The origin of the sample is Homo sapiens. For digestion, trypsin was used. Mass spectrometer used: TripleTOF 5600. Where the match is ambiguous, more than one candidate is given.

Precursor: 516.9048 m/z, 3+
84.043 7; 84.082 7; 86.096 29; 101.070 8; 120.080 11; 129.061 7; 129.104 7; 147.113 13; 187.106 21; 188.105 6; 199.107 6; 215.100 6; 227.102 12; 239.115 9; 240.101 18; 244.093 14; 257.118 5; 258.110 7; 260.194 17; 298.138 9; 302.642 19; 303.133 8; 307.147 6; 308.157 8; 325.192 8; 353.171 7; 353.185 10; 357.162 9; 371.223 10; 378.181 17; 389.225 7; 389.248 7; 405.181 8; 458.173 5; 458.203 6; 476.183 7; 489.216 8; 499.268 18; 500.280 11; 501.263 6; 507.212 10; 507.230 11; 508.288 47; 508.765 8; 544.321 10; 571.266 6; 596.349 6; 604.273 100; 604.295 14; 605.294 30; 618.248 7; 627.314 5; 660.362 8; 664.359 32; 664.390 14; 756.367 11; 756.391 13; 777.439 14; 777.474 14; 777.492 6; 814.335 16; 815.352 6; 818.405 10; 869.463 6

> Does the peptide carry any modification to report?
Yes, modified as follows: carbamidomethylation on C5 and carbamidomethylation on C12.

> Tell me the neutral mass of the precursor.
The calculation (m/z − 1.00728) × 3 returns 1547.693 Da.

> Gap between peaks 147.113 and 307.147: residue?
A gap of 160.034 fits cysteine (C) with carbamidomethylation, residue mass 160.031.

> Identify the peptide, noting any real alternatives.
- DVNEC(cam)LTIPEAC(cam)K | 0.99

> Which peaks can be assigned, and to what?
84.043 -> imm. E-H2O; 84.082 -> imm. K-NH3; 86.096 -> imm. L/I; 147.113 -> y1+; 187.106 -> a2+; 215.100 -> b2+; 298.138 -> int. PEA; 302.642 -> y5++; 307.147 -> y2+; 378.181 -> y3+; 458.173 -> int. PEAC(cam); 489.216 -> y4-H2O+; 507.230 -> y4+; 604.273 -> y5+; 814.335 -> b7-H2O+; 818.405 -> y7+

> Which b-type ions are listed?
b2.

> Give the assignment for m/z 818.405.
At m/z 818.405: y7+, corresponding to the last 7 residues (TIPEACK), charge 1+.